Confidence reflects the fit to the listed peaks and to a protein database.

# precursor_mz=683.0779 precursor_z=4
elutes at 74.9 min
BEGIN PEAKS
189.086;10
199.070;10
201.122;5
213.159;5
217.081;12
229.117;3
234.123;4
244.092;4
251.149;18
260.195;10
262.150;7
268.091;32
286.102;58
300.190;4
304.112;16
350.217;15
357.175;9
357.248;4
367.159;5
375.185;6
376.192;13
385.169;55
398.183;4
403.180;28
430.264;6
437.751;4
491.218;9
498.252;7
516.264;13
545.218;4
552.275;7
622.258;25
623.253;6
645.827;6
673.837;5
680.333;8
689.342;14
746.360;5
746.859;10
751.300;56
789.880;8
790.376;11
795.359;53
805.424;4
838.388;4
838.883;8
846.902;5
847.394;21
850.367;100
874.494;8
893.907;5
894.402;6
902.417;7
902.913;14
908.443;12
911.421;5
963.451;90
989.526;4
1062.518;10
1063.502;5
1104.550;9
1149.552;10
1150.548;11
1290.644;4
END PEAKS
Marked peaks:
251.149	b2
260.195	y2
350.217	b3
357.175	internal-QDL
398.183	b7++
437.751	y7++
552.275	b5
645.827	y11++
680.333	b6
689.342	y12++
746.859	y13++
790.376	y14++
795.359	b7
838.388	y15-H2O++
838.883	y15-NH3++
847.394	y15++
874.494	y7
902.417	y16-H2O++
902.913	y16-NH3++
908.443	b8
911.421	y16++
989.526	y8
1104.550	y9
1150.548	b10
1290.644	y11
Top hit: IHVSDQDLQNSN(+0.98)SSVDDSRLEELK (moderate); IHVSDQDLQN(+0.98)SNSSVDDSRLEELK (very low)
Same sequence; the site is what is uncertain.
Protein: E1 ubiquitin-activating enzyme (uba1, A0A671UQN0)
Protein's organism: Sparus aurata

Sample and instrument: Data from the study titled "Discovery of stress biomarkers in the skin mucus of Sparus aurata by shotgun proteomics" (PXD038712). Organism of origin: Sparus aurata. Recorded for this sample: material: skin mucus; treatment: hypoxia. The proteins were cleaved with trypsin. What were the spectra measured on? Q Exactive.